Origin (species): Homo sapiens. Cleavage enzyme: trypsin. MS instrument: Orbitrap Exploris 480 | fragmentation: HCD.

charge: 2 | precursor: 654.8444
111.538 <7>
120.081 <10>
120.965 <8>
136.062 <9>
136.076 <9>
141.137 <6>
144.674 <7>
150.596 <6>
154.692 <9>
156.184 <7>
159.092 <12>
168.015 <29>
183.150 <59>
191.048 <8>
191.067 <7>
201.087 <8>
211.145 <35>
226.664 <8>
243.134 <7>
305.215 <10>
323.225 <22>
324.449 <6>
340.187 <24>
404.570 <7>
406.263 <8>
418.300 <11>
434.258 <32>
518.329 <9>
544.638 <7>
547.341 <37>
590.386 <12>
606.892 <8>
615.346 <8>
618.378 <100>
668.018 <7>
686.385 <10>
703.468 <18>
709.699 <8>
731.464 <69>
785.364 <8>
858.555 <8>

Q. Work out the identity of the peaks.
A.
618.378  b3
731.464  b4
183.150  int. LP-CO
547.341  b2
211.145  int. LP
434.258  b1
168.015  y1
340.187  int. PIE
703.468  a4
590.386  a3
305.215  whole tag
201.087  int. EA
406.263  a1
243.134  int. IE

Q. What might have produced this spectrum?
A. (tmtpro)-EIALPIEAC(mmts)
Reliability: 0.95

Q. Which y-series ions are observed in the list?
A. y1.

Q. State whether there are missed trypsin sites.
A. No site was missed.

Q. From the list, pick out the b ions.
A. b1, b2, b3 and b4.

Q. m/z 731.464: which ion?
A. At m/z 731.464 the ion is b4, which denotes the first 4 residues (EIAL), charge 1+.